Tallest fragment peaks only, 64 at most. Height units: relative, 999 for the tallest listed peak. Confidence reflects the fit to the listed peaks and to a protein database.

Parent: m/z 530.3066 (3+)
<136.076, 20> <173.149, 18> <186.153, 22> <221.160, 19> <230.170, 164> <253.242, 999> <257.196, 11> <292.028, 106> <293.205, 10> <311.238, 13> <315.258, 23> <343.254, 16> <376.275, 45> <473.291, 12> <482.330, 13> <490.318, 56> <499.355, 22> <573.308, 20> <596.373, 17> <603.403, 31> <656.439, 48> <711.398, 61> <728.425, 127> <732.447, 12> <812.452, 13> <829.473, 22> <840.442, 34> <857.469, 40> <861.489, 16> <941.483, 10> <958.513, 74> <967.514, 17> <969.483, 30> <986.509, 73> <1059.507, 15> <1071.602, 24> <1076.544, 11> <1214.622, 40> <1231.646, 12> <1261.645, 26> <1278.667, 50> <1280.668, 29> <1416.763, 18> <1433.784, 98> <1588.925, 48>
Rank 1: [TMT6plex]-IRNDEELNK[TMT6plex] (prob. 99%)
PTMs: a TMT 6/10/11-plex tag on the N-terminus and a TMT 6/10/11-plex tag on K9
Molecular formula: C62[13C]8H119N17[15N]2O22
Calculated monoisotopic mass: 1587.8986 Da
Precursor mass error: -0.4 ppm
Matched intensity: 34%
Backbone bonds with an ion: 7 of 8
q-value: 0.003
Residues whose order the peaks leave open: N3-D4
Assignments: 230.170 -> whole tag, 728.425 -> b(4), 958.513 -> a(6), 986.509 -> b(6), 711.398 -> b(4)-NH3, 490.318 -> y(2), 376.275 -> y(1), 857.469 -> b(5), 840.442 -> b(5)-NH3, 603.403 -> y(3), 969.483 -> b(6)-NH3, 315.258 -> a(1), 829.473 -> a(5), 499.355 -> b(2), 596.373 -> b(3)-NH3, 343.254 -> b(1), 861.489 -> y(5), 482.330 -> b(2)-NH3, 473.291 -> y(2)-NH3, 732.447 -> y(4)

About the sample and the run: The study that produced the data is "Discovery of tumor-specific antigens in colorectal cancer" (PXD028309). Derived from Homo sapiens. The study searches for MHC class I-presented tumor-specific antigens in colorectal cancer using a proteogenomic approach with personalized RNA-seq databases. Immunopeptidomes were profiled from colorectal cancer cell lines (four TMT-multiplexed technical replicates per line) and from patient tumors with matched normal adjacent tissue multiplexed in one run per patient. Sample details: material: colon tissue (tumor and matched normal adjacent tissue); clinical group: colorectal cancer patient; extract: MHC class I immunoprecipitation (W6/32); tmt channels: normal adjacent tissue (126) and tumor (127N). The digest was prepared with trypsin. The instrument used was Orbitrap Exploris 480.